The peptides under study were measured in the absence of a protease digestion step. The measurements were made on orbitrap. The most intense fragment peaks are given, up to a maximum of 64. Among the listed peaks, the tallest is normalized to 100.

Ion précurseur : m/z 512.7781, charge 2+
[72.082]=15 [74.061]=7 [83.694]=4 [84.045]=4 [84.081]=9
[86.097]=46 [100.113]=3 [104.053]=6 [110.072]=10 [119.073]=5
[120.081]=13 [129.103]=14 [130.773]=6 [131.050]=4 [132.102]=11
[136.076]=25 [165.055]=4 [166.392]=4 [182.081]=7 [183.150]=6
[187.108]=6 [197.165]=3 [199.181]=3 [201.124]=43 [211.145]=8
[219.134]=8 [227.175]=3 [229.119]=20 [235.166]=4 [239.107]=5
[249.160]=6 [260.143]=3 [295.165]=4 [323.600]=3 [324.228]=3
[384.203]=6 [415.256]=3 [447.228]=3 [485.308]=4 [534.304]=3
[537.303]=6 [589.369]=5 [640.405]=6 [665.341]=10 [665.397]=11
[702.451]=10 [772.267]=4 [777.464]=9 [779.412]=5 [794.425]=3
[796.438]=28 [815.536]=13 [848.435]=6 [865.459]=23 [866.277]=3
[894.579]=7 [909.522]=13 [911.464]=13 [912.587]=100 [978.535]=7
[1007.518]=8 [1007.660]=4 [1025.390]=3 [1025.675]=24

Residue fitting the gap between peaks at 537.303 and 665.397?
Gap 128.094: lysine (K), residue mass 128.095.

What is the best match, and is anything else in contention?
  DLMKKNYL, 99%

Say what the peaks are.
132.102 [y1 +L], 295.165 [y2 +Y], 537.303 [y4 +KN], 665.397 [y5 +K], 796.438 [y6 +M], 909.522 [y7 +L], 229.119 [b2 +DL], 447.228 [b7^2+], 779.412 [y6-NH3], 201.124 [a2], 534.304 [internal KKNY], 84.081 [immonium K-NH3], 86.097 [immonium L/I], 104.053 [immonium M], 136.076 [immonium Y]

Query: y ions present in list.
y1, y2, y4, y5, y6 and y7.

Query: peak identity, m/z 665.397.
The ion y5 accounts for m/z 665.397: the last 5 residues (KKNYL), charge 1+.

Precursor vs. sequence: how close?
Computed m/z 512.7784, giving -0.6 ppm error.